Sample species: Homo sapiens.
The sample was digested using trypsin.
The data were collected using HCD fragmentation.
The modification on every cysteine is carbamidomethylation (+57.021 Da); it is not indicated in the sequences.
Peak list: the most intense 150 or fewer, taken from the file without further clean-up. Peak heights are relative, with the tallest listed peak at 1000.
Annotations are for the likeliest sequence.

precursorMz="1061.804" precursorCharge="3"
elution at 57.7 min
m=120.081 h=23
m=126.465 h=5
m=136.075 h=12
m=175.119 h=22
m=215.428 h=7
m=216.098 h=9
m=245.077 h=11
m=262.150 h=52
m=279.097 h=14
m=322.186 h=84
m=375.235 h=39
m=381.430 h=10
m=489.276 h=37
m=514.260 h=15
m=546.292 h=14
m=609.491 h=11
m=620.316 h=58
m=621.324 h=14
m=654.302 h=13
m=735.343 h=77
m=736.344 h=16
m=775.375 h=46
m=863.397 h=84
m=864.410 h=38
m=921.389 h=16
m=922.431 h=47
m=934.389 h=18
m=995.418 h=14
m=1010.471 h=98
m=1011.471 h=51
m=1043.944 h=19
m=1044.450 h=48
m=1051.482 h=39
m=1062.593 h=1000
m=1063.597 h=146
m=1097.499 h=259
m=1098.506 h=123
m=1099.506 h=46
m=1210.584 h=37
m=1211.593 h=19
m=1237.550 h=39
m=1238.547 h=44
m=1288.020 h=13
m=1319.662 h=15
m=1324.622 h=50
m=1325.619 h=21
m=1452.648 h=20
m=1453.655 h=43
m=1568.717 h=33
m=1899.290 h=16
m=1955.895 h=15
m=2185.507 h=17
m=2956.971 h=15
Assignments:
| m/z | ion |
|---|---|
| 175.12 | y1 |
| 262.15 | y2 |
| 375.24 | y3 |
| 489.28 | y4 |
| 620.32 | y5 |
| 735.34 | y6 |
| 863.40 | y7 |
| 1010.47 | y8 |
| 1097.50 | y9 |
| 1210.58 | y10 |
| 1324.62 | y11 |
| 1453.66 | y12 |
| 1568.72 | y13 |
| 514.26 | b5 |
| 775.38 | b8 |
| 922.43 | b9 |
| 1051.48 | b10 |
| 1237.55 | b12 |
| 1452.65 | b14 |
| 1043.94 | b19 2+ |
| 654.30 | y11-NH3 2+ |
| 921.39 | b17-H2O 2+ |
| 216.10 | int(SQ) |
| 245.08 | int(ED) |
| 279.10 | int(YD) |
| 120.08 | Imm-F |
| 136.08 | Imm-Y |
| 621.32 | y5 iso1 |
| 736.34 | y6 iso1 |
| 1011.47 | y8 iso1 |
| 1098.51 | y9 iso1 |
| 1099.51 | y9 iso2 |
| 1211.59 | y10 iso1 |
| 1238.55 | b12 iso1 |
| 1325.62 | y11 iso1 |
Likeliest peptide: KGQEAGGFFEDASQYDENLSFQDMNLSR - confident, 99%
PTMs: none; Elemental formula: C136H199N37O50S; Organism: Homo sapiens